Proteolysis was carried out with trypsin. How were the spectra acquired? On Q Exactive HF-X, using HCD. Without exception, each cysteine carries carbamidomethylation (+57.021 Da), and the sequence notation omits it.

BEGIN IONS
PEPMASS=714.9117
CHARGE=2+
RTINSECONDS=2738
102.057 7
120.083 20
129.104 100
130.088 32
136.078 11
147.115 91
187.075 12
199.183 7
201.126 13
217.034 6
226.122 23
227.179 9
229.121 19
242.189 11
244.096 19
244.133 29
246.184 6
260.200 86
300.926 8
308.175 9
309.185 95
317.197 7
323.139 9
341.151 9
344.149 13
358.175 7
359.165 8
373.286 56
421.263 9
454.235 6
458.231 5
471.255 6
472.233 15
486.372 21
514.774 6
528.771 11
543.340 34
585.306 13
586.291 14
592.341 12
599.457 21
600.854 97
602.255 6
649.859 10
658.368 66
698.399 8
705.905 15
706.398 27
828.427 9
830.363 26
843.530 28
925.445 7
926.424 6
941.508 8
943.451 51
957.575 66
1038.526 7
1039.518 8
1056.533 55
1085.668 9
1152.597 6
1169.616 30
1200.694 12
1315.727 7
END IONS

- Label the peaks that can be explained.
  imm(E): 102.057
y_1-H2O: 129.104
y_1-NH3: 130.088
y_1: 147.115
int(II-CO): 199.183
a_2: 201.126
int(II): 227.179
b_2: 229.121
y_2-H2O: 242.189
int(NE): 244.096
int(DK): 244.133
y_2: 260.200
b_3: 344.149
b_6++: 358.175
y_3: 373.286
b_4-H2O: 454.235
b_8++: 472.233
y_4: 486.372
b_9++: 528.771
y_9++: 543.340
b_5: 586.291
y_10-NH3++: 592.341
y_5: 599.457
y_10++: 600.854
y_11-NH3++: 649.859
y_11++: 658.368
prec-H2O++: 705.905
prec-NH3++: 706.398
b_7: 830.363
y_7: 843.530
b_8-H2O: 925.445
b_8-NH3: 926.424
b_8: 943.451
y_8: 957.575
b_9-H2O: 1038.526
b_9: 1056.533
y_9: 1085.668
b_10-NH3: 1152.597
b_10: 1169.616
y_10: 1200.694
y_11: 1315.727

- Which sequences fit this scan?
  IDDKNEDIILLK
Estimated probability: 99%
Other possibilities: -

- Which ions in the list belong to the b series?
  b2, b3, b5, b6, b7, b8, b9 and b10.

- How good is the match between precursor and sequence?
  A theoretical m/z of 714.9009 puts the error at +15.2 ppm.